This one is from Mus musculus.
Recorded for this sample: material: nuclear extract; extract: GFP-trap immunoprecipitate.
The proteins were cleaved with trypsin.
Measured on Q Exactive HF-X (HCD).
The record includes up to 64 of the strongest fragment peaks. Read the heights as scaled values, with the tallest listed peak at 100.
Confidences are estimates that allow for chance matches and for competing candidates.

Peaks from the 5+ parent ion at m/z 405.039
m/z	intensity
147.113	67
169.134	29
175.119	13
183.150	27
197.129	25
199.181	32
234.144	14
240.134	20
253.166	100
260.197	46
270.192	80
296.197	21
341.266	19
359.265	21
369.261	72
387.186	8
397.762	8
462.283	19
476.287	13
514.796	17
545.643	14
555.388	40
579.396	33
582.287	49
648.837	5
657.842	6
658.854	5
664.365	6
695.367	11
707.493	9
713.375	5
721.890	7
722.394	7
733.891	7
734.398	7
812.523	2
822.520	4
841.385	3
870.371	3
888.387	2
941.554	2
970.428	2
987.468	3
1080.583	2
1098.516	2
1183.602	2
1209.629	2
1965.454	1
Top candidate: IRVPIKDEEEEKPVVIK, probability 0.99
Formula: C91H157N23O28 | Share of listed intensity explained: 74% | Backbone bonds with an ion: 11 of 16 | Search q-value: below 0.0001 | Neutral mass: 2020.159 Da | Residues the ladder does not order: I1-R2, P4-I5, E11-K12, P13-V14
Annotation:
y1	147.113
int. VP-28	169.134
int. VP	197.129
b2-17	253.166
y2	260.197
b2	270.192
int. PVV	296.197
a3	341.266
y3	359.265
b3	369.261
int. EEK	387.186
y7-18^2	397.762
y8-18^2	462.283
b8^2	476.287
y5	555.388
b5	579.396
y11-18^2	648.837
y11^2	657.842
b6	707.493
y12-17^2	713.375
y12^2	721.890
y12^2 isotope	722.394
b12^2	733.891
b12^2 isotope	734.398
y7	812.523
b7	822.520